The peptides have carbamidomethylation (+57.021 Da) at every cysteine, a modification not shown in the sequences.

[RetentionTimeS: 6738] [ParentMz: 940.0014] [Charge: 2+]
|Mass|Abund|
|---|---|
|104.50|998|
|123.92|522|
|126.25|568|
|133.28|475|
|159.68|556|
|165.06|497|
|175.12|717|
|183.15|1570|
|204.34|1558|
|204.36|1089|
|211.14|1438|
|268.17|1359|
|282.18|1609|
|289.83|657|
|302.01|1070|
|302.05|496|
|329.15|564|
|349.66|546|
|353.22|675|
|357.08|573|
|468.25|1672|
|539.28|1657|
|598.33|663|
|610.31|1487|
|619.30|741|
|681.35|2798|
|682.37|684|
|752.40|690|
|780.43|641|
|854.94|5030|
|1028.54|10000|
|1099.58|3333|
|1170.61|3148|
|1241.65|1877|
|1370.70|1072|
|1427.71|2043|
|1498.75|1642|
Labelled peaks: y5 (619.30), y9 (1028.54), y10 +A (1099.58), y11 +A (1170.61), y12 +A (1241.65), y13 +E (1370.70), y14 +G (1427.71), y15 +A (1498.75), y17++ +PL (854.94), b3 +AVP (268.17), b9 (780.43), internal-PL-CO (183.15), internal-PL (211.14), internal-PLA (282.18), internal-AGEA (329.15), internal-PLAGE (468.25), internal-PLAGEA (539.28)
Possible sequences: {"AVPLAGEAAAPAQLQNTEK": "high"}
PTMs: none | Chemical formula: C81H135N23O28 | Calculated monoisotopic mass: 1877.9847 Da | Precursor mass error: +1.9 ppm | Explained intensity: 69% | Source protein: Xin actin-binding repeat-containing protein 1 (XIRP1, Q702N8) | Residues: 1001-1019 | Precursor neutral mass: 1877.988 Da | Residues the ladder does not order: A1-V2, P11-L14, Q15-K19

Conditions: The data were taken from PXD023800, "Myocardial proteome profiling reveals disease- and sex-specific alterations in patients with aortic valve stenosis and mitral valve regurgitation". The sample comes from Homo sapiens. Sample details: run type: pooled QC; method: Q Exactive HF-X, label-free data-dependent acquisition, unfractionated. The digesting enzyme was trypsin. The technique used to fragment the peptides was HCD.